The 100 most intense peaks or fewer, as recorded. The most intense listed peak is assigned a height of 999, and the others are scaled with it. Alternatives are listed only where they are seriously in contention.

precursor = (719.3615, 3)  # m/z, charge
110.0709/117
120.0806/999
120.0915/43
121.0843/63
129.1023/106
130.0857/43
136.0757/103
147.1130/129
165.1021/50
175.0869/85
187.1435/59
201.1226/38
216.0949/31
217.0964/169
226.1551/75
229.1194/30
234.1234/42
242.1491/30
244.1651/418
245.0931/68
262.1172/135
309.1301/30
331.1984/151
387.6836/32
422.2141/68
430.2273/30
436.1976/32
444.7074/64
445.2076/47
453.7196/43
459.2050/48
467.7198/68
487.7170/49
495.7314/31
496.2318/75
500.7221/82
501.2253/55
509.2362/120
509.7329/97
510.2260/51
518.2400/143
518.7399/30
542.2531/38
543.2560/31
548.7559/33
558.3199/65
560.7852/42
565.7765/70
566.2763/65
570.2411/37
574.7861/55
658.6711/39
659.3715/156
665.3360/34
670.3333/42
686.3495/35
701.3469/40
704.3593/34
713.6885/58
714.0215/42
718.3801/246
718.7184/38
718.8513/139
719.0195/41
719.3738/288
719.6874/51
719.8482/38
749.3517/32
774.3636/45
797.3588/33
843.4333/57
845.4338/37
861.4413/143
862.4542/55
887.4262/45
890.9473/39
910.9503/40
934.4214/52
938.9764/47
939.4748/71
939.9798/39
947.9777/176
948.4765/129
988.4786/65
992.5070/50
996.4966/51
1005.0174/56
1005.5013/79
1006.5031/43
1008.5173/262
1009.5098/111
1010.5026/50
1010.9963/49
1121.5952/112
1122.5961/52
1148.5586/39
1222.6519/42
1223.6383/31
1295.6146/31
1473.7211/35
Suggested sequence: FNGGGHINHTIFW[Oxidation]TNLSPK
Certainty: 0.90
Chemical formula: C99H142N28O27; Monoisotopic mass: 2155.0599 Da; Error: +1.3 ppm; Share of listed intensity explained: 64%; Cleavages seen: 15 of 18; Protein: Superoxide dismutase [Mn], mitochondrial (Sod2, P09671); Protein positions: 90-108; Taxon: Mus musculus; Neutral mass: 2155.063 Da
Peak assignments:
- 110.0709: Imm-H
- 120.0806: Imm-F
- 121.0843: Imm-F isotope
- 129.1023: y1-H2O
- 130.0857: y1-NH3
- 147.1130: y1
- 201.1226: internal LS
- 226.1551: y2-H2O
- 234.1234: a2
- 244.1651: y2
- 245.0931: b2-NH3
- 262.1172: b2
- 309.1301: internal GGGH
- 331.1984: y3
- 422.2141: y7-H2O²⁺
- 459.2050: b9-NH3²⁺
- 467.7198: b9²⁺
- 509.2362: b10-H2O²⁺
- 509.7329: b10-H2O²⁺ isotope
- 518.2400: b10²⁺
- 518.7399: b10²⁺ isotope
- 558.3199: y5
- 565.7765: b11-H2O²⁺
- 566.2763: b11-H2O²⁺ isotope
- 570.2411: b6
- 574.7861: b11²⁺
- 659.3715: y6
- 670.3333: y18³⁺
- 713.6885: precursor-NH3³⁺
- 714.0215: precursor-NH3³⁺ isotope
- 749.3517: b13²⁺
- 797.3588: b8
- 843.4333: y7-H2O
- 861.4413: y7
- 890.9473: y15²⁺
- 910.9503: y16-NH3²⁺
- 934.4214: b9
- 938.9764: y17-H2O²⁺
- 939.4748: y17-NH3²⁺
- 939.9798: y17-NH3²⁺ isotope
- 947.9777: y17²⁺
- 948.4765: y17²⁺ isotope
- 996.4966: b18-H2O²⁺
- 1005.0174: y18²⁺
- 1005.5013: b18²⁺
- 1008.5173: y8
- 1121.5952: y9
- 1122.5961: y9 isotope
- 1148.5586: b11
- 1222.6519: y10
- 1295.6146: b12
- 1473.7211: y12

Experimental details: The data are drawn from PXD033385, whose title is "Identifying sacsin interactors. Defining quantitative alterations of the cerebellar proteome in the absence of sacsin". The study covers Homo sapiens and Mus musculus. Experimental condition: strain: C57BL/6; material: cerebellum; genotype: Sacs knockout; extract: whole tissue lysate (8 M urea); method: Orbitrap Exploris 480. Proteolysis was carried out with trypsin. MS2 fragmentation method: HCD.